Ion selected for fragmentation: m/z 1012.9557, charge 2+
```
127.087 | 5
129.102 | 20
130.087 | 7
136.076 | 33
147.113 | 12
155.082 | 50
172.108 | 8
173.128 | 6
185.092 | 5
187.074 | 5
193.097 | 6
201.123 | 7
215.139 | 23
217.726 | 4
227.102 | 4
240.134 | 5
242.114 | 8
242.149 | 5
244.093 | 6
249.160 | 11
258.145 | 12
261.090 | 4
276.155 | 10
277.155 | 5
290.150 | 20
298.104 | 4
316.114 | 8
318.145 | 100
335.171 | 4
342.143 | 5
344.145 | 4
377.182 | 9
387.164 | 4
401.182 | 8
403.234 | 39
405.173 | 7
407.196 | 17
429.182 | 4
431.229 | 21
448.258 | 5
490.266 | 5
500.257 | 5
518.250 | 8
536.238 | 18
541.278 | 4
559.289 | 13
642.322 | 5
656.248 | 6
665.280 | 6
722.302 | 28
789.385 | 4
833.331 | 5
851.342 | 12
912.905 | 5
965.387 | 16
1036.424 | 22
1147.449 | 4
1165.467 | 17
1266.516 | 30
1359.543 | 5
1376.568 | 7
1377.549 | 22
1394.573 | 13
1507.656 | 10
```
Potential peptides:
1. LSPGYIQTEANEGEEMEK: 99%
Molecular formula: C85H133N21O34S; Calculated mass: 2023.9045 Da; Error: -3.8 ppm; Bond coverage: 14 of 17; Observed mass: 2023.897 Da
Assignments: 127.09 PG-CO internal, 129.10 y1-H2O, 130.09 y1-NH3, 136.08 Imm-Y, 147.11 y1, 155.08 PG internal, 173.13 a2, 185.09 SP internal, 201.12 b2, 242.11 SPG internal, 242.15 IQ internal, 244.09 NE internal, 249.16 YI-CO internal, 258.15 y2-H2O, 261.09 EM internal, 276.16 y2, 277.16 YI internal, 298.10 EGE-H2O internal, 316.11 EGE internal, 318.15 PGY internal, 407.20 y3, 431.23 PGYI internal, 536.24 y4, 559.29 PGYIQ internal, 665.28 y5, 722.30 y6, 833.33 y7-H2O, 851.34 y7, 912.91 y16++, 965.39 y8, 1036.42 y9, 1147.45 y10-H2O, 1165.47 y10, 1266.52 y11, 1376.57 y12-H2O, 1377.55 y12-NH3, 1394.57 y12, 1507.66 y13

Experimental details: Sample details: organism: Alternaria alternata; material: resting conidia. Digested with trypsin. Spectrometer: Q Exactive.